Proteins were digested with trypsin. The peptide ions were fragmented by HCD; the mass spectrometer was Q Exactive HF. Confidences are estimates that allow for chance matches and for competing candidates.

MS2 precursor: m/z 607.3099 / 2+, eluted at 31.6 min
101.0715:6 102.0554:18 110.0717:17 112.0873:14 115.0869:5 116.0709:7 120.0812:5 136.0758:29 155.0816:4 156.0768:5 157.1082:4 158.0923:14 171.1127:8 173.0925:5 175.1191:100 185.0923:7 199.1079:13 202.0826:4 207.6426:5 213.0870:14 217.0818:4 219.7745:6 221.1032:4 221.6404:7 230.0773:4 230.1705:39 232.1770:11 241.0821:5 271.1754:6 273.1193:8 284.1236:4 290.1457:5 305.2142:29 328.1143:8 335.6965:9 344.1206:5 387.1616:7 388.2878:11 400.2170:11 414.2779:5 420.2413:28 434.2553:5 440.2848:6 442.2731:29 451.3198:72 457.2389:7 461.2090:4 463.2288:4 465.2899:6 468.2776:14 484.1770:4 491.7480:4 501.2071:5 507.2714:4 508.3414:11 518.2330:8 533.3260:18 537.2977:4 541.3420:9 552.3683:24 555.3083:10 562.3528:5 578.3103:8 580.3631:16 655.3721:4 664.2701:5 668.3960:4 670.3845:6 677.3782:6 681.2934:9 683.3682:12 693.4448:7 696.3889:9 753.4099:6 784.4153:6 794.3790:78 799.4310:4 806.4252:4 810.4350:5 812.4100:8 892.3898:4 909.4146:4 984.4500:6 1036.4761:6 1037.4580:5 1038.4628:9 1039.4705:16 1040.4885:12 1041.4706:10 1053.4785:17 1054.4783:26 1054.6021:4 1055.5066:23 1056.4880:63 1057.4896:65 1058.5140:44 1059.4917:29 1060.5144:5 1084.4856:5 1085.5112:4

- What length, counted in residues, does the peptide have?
  The peptide is 8 residues long.

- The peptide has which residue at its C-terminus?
  Arginine, R.

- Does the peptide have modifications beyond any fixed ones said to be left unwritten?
  Yes. Reportable: a TMTpro tag on the N-terminus.

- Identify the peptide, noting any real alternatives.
  [TMTpro]-DLYGGNDR
Match probability: 99%

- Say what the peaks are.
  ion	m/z
y1	175.1191
y2	290.1457
y4	461.2090
y5	518.2330
y6	681.2934
y7	794.3790
b1	420.2413
b2	533.3260
b3	696.3889
b4	753.4099
b5	810.4350
y1-H2O	157.1082
y1-NH3	158.0923
y2-NH3	273.1193
y3-NH3	387.1616
y5-NH3	501.2071
y6-NH3	664.2701
a3	668.3960
int GGND	344.1206
R-NH3 immonium	112.0873
Y immonium	136.0758
whole tag	305.2142

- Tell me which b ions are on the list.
  b1, b2, b3, b4 and b5.

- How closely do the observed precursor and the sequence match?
  Compared with the calculated m/z (607.3103), the error amounts to -0.6 ppm.